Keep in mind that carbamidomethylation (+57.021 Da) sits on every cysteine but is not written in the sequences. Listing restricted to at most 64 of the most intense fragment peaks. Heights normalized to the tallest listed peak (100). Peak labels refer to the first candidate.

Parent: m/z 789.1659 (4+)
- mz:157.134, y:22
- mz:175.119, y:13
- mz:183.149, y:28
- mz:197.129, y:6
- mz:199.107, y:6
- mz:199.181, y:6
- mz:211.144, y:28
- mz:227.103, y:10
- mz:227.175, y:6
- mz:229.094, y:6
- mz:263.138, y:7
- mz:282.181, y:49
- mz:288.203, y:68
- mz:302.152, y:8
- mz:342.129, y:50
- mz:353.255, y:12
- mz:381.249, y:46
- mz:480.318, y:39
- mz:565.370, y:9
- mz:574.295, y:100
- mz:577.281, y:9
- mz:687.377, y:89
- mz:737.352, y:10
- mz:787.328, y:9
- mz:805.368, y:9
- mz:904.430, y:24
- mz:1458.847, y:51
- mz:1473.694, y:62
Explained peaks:
- y1 +R, 175.119
- y2 +L, 288.203
- y5 +GND, 574.295
- y6 +I, 687.377
- y13, 1473.694
- y13++, 737.352
- b3 +AIP, 282.181
- b6 +IAV, 565.370
- a2, 157.134
- internal-IP-CO, 183.149
- internal-VP, 197.129
- internal-PE-CO, 199.107
- internal-II-CO, 199.181
- internal-IP, 211.144
- internal-PE, 227.103
- internal-II, 227.175
- internal-GGN, 229.094
- internal-PFG, 302.152
- internal-PED, 342.129
- internal-PIAV, 381.249
- internal-PIAVV, 480.318
Interpretation: AIPIAVVPFGFQGGNVLPEDMSNIIGNDLR, 60%

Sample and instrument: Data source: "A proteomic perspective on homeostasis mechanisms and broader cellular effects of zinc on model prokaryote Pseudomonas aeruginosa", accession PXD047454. The sample analysed here came from Pseudomonas aeruginosa PAO1. Proteolysis was carried out with trypsin. Measured on Q Exactive.